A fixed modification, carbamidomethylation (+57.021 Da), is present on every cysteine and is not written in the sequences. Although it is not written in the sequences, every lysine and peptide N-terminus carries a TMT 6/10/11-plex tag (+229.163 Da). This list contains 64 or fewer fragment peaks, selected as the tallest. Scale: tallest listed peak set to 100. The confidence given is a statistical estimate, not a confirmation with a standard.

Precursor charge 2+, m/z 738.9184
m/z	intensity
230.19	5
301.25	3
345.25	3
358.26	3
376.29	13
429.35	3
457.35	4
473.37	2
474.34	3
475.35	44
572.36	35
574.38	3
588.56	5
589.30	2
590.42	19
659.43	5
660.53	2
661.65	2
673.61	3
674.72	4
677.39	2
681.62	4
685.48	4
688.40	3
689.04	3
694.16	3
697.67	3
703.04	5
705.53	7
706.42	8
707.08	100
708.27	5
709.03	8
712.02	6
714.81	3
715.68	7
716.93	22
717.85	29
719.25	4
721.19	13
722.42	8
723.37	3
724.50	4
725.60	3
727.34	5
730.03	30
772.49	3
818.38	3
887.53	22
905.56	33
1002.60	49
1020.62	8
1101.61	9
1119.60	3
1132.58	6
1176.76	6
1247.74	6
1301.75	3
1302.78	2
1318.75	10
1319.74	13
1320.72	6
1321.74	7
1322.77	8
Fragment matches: y1 +K at 376.29; y2 +V at 475.35; y3 +D at 590.42; y4 +D at 705.53; y6 +SL at 905.56; y7 +D at 1020.62; y8 +V at 1119.60; y9 +G at 1176.76; b1 +A at 301.25; b4 +GVD at 572.36; b5 +S at 659.43; b6 +L at 772.49; b7 +D at 887.53; b8 +D at 1002.60; b9 +V at 1101.61; y4-17 at 688.40; a3 at 429.35; precursor-18^2 at 730.03; b5 13C at 660.53
Possible peptides: {"AGVDSLDDVK": "99%"}
Modified residues: only the fixed ones | Chemical formula: C58[13C]8H111N13[15N]2O22 | Share of listed intensity explained: 46% | Observed mass: 1475.822 Da | Residues the ladder does not order: none

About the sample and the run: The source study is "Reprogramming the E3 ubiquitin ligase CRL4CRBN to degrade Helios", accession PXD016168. The sample was prepared from Homo sapiens. Recorded for this sample: run type: fraction series; strain: Jurkat; material: cells; health: T-cell acute lymphoblastic leukemia cell line; time: 4 hours; tmt channels: vehicle (DMSO) x3, ALV1 1 µM, ALV2 1 µM; fraction: 24. Digestion was done with trypsin. The fragmentation method was CID, and the measurements were made on Orbitrap Fusion Lumos. The fragment scans are low resolution (about ±0.5 m/z).